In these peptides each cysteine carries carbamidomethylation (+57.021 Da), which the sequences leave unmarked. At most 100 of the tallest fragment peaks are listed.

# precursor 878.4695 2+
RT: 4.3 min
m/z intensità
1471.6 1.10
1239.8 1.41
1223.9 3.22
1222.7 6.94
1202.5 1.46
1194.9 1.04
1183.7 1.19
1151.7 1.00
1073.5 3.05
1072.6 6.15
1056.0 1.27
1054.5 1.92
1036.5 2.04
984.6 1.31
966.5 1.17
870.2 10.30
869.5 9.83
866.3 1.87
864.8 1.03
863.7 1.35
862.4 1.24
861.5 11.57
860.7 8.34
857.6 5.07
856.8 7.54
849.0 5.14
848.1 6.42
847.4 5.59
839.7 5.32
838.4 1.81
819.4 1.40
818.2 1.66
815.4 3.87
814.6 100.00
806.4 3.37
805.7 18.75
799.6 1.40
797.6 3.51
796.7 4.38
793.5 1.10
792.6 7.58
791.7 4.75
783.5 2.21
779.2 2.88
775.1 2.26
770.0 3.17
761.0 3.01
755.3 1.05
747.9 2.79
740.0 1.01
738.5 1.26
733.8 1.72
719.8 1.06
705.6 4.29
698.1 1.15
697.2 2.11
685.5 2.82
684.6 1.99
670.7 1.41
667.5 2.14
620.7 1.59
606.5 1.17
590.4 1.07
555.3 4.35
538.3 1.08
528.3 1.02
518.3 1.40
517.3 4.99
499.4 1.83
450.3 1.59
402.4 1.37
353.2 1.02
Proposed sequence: RRLEEAQTSPAPTTAK (prob. 0.99)
Mods: none
Chemical formula: C73H126N24O26
Theoretical neutral mass: 1754.9275 Da
Mass error: -1.7 ppm
Bonds covered: 5 of 15
From protein: Small ribosomal subunit protein uS5 C-terminal domain-containing protein (Tb10.70.0530, Q38AX6)
Organism: Trypanosoma brucei
Observed mass: 1754.924 Da
Residues the ladder does not order: R1-E4, A6-S9, P10-A11, P12-A15
Marked peaks: 517.3 (y5), 518.3 (y5 13C), 555.3 (b4), 685.5 (y7), 805.7 (b15^2+), 869.5 (parent-H2O^2+), 1072.6 (y11), 1073.5 (y11 13C), 1222.7 (b11-NH3), 1223.9 (b11-NH3 13C)

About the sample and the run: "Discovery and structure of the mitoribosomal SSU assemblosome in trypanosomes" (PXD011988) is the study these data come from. The sample is from Trypanosoma brucei brucei TREU927. Experimental condition: strain: TREU927; material: affinity-purified mitoribosomal small subunit assembly intermediate. Protease: trypsin. Measured on LTQ Orbitrap Elite. Fragment m/z values are accurate only to about 0.5.